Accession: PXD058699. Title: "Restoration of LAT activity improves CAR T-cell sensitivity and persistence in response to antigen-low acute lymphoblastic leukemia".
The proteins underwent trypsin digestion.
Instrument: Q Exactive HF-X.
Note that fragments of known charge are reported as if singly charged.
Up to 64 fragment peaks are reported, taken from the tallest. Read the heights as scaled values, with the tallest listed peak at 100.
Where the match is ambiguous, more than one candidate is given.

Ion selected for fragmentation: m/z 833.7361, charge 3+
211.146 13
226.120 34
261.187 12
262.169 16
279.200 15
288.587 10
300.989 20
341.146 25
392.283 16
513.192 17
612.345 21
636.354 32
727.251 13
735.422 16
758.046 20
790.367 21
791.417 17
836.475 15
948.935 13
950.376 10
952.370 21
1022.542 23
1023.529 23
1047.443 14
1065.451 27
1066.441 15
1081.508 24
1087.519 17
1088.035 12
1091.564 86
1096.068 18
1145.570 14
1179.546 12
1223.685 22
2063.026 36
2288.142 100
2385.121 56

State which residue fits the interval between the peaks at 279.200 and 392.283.
Taking the difference yields 113.083, in agreement with leucine or isoleucine (L/I), residue mass 113.084.

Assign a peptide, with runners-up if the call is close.
IPQDGDYEFLK[Label:2H(4)]S[Phospho]WTVEDLQK[Label:2H(4)]
P(correct): 0.99

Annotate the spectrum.
y19-H3PO4+ 2288.142
y9-H3PO4+ 1091.564
y17-H3PO4+ 2063.026
int PQ 226.120
y5+ 636.354
b9+ 1065.451
int PQD 341.146
y8+ 1022.542
y10-H3PO4+ 1223.685
y10-H3PO4++ 612.345
y18-H3PO4++ 1096.068
y12++ 791.417
y2-NH3+ 262.169
y6+ 735.422
y3+ 392.283
y2+ 279.200
y7+ 836.475
b9-H2O+ 1047.443
b2+ 211.146
y2-H2O+ 261.187

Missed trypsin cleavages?
No missed cleavages.